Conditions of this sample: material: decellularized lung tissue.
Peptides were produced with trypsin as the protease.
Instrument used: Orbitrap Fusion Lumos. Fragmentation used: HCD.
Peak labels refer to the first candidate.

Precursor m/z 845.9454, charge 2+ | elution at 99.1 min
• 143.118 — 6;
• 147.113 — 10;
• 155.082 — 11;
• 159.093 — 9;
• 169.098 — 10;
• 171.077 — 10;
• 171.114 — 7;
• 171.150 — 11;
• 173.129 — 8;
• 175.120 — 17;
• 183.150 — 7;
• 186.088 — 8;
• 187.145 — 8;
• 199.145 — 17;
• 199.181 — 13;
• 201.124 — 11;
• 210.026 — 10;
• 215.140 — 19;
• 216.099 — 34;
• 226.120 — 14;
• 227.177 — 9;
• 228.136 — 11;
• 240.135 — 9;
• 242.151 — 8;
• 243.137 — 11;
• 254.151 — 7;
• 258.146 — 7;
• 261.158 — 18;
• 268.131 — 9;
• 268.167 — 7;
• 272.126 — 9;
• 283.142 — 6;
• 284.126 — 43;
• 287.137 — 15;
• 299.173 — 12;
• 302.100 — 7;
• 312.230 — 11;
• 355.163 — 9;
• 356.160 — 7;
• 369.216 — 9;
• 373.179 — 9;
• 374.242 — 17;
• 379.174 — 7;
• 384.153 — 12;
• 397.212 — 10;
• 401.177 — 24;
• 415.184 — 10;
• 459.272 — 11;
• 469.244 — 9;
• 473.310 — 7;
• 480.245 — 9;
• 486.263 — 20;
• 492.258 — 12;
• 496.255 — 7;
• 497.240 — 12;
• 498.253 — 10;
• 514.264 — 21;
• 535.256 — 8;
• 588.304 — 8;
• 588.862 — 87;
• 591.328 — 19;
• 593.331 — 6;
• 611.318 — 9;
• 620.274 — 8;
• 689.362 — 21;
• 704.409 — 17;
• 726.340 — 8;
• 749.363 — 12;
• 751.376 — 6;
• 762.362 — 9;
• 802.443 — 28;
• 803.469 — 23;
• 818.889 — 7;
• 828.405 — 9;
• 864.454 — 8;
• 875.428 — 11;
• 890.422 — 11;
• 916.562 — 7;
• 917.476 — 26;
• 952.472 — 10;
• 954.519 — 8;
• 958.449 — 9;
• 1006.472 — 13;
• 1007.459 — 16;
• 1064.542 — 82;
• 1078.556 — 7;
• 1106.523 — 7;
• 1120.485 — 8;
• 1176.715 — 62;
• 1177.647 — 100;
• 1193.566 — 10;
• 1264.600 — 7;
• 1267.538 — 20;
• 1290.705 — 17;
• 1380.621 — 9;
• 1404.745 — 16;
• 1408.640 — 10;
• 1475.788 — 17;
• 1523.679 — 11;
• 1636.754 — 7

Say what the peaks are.
175.120 [y1], 459.272 [y4], 588.304 [y5], 689.362 [y6], 802.443 [y7], 917.476 [y8], 1064.542 [y9], 1290.705 [y11], 1404.745 [y12], 1475.788 [y13], 216.099 [b2], 287.137 [b3], 401.177 [b4], 514.264 [b5], 384.153 [b4-NH3], 496.255 [b5-H2O], 497.240 [b5-NH3], 299.173 [internal ANI], 374.242 [internal IIF]

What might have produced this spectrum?
  SQANIIFDITEGNLR: almost certain, 99%

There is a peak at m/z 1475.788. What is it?
m/z 1475.788 is due to y13, that is, the last 13 residues (ANIIFDITEGNLR), charge 1+.

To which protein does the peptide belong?
Fibulin-1 (FBLN1, P23142), residues 628 to 642.